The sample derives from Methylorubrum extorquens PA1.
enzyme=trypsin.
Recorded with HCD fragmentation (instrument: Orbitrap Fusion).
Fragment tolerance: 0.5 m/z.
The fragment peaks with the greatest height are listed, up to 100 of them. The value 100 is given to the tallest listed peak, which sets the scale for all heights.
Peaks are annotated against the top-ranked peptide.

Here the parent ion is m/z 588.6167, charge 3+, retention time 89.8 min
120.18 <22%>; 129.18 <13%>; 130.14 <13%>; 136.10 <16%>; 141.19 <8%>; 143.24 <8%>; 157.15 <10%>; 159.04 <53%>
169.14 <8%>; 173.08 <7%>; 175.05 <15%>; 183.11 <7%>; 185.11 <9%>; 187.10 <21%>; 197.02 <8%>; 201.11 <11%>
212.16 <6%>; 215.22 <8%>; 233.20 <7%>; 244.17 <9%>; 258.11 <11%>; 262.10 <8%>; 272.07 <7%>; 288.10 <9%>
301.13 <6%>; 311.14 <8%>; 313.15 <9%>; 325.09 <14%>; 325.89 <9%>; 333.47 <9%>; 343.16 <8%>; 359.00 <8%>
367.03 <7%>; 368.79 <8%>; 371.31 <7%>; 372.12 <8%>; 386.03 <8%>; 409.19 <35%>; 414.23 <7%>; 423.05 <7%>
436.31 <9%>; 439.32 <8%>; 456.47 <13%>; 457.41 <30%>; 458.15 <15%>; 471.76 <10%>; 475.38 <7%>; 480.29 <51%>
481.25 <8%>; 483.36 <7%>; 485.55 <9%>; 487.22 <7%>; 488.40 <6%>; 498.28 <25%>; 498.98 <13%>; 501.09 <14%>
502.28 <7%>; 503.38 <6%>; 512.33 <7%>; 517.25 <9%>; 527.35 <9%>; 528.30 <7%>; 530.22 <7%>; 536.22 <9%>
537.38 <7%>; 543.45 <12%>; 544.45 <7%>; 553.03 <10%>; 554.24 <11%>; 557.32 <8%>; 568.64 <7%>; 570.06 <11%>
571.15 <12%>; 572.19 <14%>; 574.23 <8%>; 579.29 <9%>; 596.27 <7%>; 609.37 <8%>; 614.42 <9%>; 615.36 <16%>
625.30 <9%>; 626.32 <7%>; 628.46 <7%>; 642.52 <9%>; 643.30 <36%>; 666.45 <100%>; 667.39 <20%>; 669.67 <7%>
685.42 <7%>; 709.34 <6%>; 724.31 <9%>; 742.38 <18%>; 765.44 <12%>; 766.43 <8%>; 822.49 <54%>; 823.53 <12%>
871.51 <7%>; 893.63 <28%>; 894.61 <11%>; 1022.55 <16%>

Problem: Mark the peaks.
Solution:
175.05: y1
262.10: y2
409.19: y3
480.29: y4
666.45: y5
765.44: y6
822.49: y7
893.63: y8
1022.55: y9
187.10: b2
244.17: b3
301.13: b4
572.19: b7
643.30: b8
742.38: b9
871.51: b10
436.31: b10^2+
471.76: b11^2+
157.15: y1-18
169.14: b2-18
554.24: b7-18
625.30: b8-18
724.31: b9-18
120.18: imm(F)
159.04: imm(W)
481.25: y4 13C
667.39: y5 13C
823.53: y7 13C
894.61: y8 13C

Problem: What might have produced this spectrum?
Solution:
- DAGGEAAAVEAGVWAFSR, very high

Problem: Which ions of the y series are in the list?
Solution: y1, y2, y3, y4, y5, y6, y7, y8 and y9.

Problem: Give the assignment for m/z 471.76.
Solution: The identity of the m/z 471.76 peak is b11^2+: the first 11 residues (DAGGEAAAVEA), charge 2+.

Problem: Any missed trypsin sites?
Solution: Zero missed sites.